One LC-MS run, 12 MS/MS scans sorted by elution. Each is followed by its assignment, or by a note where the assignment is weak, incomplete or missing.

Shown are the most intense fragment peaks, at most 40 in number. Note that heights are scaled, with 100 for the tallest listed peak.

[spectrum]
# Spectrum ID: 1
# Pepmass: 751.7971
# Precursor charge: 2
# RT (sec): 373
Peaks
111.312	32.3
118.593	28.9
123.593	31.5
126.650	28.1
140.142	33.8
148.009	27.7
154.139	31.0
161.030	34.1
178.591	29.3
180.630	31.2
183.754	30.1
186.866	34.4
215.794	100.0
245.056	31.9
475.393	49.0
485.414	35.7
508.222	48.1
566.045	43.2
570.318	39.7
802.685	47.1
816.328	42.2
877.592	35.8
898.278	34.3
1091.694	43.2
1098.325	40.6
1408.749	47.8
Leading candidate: unassigned

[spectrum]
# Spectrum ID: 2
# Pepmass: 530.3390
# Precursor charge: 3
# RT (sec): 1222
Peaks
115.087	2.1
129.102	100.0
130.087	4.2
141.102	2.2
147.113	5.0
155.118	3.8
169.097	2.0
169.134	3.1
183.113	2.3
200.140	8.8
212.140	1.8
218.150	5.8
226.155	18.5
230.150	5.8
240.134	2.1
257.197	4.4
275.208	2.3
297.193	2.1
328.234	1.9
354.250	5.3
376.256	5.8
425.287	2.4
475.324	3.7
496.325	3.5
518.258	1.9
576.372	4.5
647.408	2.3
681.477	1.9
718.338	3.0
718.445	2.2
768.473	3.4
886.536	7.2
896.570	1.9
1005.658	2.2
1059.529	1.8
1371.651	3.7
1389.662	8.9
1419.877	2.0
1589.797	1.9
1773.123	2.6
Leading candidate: none found

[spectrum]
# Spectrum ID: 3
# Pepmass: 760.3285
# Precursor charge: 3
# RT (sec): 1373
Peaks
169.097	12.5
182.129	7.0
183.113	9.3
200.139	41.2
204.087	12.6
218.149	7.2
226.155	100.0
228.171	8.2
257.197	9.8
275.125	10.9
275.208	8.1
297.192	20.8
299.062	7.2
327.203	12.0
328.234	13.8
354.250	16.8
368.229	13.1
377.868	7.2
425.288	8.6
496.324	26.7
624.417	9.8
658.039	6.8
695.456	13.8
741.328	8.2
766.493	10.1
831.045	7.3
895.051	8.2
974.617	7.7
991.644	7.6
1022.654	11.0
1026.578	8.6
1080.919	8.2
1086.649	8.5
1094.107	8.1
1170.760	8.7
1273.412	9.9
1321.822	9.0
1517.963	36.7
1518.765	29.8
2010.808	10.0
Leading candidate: unassigned

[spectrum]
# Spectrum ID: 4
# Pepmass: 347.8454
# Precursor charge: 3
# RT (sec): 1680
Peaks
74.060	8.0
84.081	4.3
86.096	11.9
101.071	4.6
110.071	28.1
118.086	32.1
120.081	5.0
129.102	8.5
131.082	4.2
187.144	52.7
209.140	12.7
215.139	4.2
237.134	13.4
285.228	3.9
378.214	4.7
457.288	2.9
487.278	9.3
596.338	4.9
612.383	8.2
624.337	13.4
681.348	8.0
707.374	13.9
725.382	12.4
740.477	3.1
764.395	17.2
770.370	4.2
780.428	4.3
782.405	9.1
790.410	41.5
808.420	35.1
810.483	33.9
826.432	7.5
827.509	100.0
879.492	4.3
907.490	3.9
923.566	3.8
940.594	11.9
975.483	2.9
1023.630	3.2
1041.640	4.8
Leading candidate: not identified

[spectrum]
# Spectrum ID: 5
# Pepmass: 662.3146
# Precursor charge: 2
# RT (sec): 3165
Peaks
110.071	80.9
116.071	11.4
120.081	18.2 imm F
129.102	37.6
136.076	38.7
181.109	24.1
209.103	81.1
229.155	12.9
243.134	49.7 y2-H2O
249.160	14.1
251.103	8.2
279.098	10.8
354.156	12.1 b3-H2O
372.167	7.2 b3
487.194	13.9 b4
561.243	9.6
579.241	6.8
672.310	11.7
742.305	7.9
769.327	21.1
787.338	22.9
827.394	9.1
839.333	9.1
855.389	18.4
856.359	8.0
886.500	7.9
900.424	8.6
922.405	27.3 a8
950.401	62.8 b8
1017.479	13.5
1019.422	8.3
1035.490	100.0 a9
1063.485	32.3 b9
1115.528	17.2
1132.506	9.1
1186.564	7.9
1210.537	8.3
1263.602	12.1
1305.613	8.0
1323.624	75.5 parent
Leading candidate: NAWDQSFTLEL
Estimated probability: 0.85
Other contenders: another sequence or form (0.15)

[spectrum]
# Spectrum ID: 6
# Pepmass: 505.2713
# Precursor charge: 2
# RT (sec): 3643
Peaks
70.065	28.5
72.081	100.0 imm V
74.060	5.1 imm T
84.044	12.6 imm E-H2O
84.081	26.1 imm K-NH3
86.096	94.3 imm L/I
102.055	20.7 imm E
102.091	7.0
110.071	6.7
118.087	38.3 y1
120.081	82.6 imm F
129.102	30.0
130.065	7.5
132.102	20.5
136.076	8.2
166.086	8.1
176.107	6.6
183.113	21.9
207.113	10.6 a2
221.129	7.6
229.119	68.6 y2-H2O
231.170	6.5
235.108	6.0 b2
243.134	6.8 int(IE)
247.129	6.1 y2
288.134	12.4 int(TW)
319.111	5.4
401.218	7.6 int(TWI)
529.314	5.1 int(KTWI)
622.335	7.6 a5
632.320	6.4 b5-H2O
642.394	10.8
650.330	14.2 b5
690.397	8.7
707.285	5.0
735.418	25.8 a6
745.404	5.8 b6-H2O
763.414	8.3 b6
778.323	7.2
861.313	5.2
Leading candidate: FSKTWIEV
Estimated probability: 0.75
Other contenders: another sequence or form (0.25)

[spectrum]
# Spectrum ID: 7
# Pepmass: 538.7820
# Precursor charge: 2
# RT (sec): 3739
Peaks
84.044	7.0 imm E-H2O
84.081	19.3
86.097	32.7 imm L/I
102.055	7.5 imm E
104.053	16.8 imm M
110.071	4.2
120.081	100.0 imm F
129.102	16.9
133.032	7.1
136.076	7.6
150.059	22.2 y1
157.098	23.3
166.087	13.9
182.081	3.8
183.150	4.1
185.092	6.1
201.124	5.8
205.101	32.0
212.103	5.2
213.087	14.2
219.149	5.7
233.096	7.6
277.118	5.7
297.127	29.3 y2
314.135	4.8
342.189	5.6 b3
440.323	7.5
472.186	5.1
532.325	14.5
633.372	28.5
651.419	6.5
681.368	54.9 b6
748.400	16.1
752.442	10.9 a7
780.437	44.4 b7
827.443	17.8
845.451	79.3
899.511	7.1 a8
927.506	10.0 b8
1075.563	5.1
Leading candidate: NARPLEVFM
Estimated probability: 0.85
Other contenders: another sequence or form (0.15)

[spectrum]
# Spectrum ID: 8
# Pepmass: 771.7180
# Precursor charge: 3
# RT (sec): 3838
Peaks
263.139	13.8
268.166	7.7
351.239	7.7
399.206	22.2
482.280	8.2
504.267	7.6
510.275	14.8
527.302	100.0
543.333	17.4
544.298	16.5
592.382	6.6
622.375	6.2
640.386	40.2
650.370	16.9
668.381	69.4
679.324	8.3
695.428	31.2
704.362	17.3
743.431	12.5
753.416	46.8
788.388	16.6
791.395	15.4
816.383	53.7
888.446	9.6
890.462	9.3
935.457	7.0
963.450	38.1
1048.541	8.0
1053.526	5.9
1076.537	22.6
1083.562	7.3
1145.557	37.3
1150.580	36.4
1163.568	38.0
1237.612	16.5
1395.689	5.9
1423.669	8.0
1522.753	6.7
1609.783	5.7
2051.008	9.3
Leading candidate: unknown

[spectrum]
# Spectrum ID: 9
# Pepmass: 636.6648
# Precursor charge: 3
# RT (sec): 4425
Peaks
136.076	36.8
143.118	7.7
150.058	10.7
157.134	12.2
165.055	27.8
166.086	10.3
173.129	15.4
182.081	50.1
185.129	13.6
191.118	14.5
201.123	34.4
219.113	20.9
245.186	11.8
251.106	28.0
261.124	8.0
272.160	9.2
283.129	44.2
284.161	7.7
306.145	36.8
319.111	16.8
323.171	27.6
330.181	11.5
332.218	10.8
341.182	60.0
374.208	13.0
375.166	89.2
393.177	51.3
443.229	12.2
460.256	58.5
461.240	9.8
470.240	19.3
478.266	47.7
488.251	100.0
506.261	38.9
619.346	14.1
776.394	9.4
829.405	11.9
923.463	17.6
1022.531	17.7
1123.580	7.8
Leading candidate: not identified

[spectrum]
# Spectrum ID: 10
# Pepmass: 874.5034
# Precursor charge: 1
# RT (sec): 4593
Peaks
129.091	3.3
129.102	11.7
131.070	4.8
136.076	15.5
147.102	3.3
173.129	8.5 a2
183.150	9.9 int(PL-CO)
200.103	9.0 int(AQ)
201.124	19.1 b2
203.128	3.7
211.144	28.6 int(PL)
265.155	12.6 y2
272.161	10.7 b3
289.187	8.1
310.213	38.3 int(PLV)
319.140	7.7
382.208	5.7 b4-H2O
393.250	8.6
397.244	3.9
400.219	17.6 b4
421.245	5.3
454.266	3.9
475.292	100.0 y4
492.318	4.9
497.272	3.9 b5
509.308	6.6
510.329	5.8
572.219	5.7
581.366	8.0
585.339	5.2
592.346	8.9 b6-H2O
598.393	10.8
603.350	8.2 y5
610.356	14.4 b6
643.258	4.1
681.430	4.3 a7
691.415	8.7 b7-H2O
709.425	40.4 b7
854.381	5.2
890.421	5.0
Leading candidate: SLAQPLVF
Estimated probability: 0.90
Other contenders: -

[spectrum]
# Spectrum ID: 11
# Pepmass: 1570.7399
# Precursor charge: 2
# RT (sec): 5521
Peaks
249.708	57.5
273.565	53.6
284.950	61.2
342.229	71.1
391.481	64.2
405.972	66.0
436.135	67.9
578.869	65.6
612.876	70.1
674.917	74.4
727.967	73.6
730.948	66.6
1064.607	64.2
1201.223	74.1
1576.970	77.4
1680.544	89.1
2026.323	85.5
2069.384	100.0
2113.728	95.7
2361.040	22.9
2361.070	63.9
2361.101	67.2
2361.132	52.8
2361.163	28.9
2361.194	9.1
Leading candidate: no confident match

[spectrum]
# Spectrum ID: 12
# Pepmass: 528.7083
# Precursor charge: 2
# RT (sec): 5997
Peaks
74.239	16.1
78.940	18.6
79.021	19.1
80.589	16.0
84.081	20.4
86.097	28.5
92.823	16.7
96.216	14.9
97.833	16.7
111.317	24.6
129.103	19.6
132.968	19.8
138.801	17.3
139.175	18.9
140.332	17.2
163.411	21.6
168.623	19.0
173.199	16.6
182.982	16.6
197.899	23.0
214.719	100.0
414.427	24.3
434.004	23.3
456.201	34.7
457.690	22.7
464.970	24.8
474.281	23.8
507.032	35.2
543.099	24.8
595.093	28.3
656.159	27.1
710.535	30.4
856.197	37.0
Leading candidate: not identified

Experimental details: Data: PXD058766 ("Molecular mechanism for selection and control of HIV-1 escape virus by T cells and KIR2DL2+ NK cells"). The study's record names Homo sapiens and Human immunodeficiency virus 1. The sample: strain: CD4.221-C*12:02; material: B lymphoblastoid cells; treatment: HIV-1 NL4-3 PolV472A infection; genotype: virus Pol V472A mutant; time: 3 days post infection; extract: HLA class I peptides (W6/32 immunoprecipitation); fraction: even fraction pool. No protease was used to prepare these peptides. Acquisition instrument: Q Exactive HF.